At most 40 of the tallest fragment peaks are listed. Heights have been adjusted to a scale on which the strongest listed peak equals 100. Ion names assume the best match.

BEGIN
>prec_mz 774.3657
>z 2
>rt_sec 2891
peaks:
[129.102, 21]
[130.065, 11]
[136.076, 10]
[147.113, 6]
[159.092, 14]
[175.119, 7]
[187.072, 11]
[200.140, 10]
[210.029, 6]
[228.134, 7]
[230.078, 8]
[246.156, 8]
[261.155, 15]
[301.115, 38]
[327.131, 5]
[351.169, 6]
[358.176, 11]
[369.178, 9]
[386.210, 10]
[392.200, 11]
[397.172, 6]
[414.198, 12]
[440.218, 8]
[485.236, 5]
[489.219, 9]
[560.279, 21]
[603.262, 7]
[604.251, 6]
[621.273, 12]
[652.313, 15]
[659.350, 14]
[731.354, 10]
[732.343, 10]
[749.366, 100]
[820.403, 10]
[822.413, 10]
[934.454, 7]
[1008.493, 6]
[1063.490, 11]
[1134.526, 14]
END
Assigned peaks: 129.102 [y1-H2O+], 136.076 [imm(Y)], 147.113 [y1+], 187.072 [b2+], 200.140 [internal NL-CO], 228.134 [internal NL], 230.078 [internal DN], 261.155 [y2+], 301.115 [b3+], 358.176 [internal PPY], 392.200 [y3+], 397.172 [b4-NH3+], 414.198 [b4+], 485.236 [b5+], 489.219 [internal PPYM], 603.262 [internal PPYMN], 652.313 [y5+], 732.343 [y6-NH3+], 749.366 [y6+], 820.403 [y7+], 934.454 [y8+], 1063.490 [y9+], 1134.526 [y10+]
Proposed sequence: ADNLAENAPPYMNK, probability 99%
Elemental formula: C66H102N18O23S
Calculated monoisotopic mass: 1546.7086 Da
Error: +5.3 ppm
Intensity explained: 68%
Bond coverage: 11 of 13
Source protein: XPG N-terminal domain-containing protein (TGVEG_212250, V5B9R9)
Location: 122-135
Protein's organism: Toxoplasma gondii
Order taken from the database: A1-D2, P10-Y11

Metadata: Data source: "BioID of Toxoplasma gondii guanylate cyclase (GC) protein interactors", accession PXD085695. organism=Toxoplasma gondii RH. Peptides were produced with trypsin as the protease. The mass spectrometer was Q Exactive.